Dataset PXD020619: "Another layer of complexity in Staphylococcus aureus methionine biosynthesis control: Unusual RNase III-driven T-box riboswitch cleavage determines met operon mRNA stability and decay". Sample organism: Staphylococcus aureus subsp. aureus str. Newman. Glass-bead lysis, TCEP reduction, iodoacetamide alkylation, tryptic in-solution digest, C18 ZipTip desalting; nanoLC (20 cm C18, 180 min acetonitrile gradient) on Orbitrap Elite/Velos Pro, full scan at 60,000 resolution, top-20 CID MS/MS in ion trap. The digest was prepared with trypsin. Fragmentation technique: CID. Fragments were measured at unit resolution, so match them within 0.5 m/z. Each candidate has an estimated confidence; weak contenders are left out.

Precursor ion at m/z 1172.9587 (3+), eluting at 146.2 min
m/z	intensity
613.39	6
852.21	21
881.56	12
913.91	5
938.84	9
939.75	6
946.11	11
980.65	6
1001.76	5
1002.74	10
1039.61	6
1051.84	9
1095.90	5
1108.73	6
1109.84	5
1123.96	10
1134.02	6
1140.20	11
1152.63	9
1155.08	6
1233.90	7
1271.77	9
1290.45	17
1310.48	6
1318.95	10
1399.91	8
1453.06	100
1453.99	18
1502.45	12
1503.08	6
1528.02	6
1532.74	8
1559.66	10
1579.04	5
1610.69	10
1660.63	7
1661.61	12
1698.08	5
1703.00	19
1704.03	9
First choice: TC[Carbamidomethyl]HEILDLGIAQNIIQGLQQYQVSNIIAEVK[Label:13C(6)15N(2)]
Match confidence: probable, 90%
Alternative assignments: none close
Monoisotopic mass: 3515.8538 Da
Error: +0.1 ppm
Intensity explained: 27%
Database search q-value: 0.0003
From protein: Uncharacterized protein (NWMN_0842, A0A0H3K7S4)
Species: Staphylococcus aureus
Order taken from the database: T1-G9, A11-I14, S24-I27, A28-K31
What each peak is: 613.39: a5, 881.56: y8, 913.91: y16++, 938.84: b17++, 980.65: y9, 1039.61: b9, 1108.73: y10, 1109.84: y10 isotope, 1123.96: b20++, 1152.63: b10, 1271.77: y11, 1318.95: b23++, 1399.91: y12, 1528.02: y13, 1532.74: b27++, 1579.04: b14, 1698.08: y15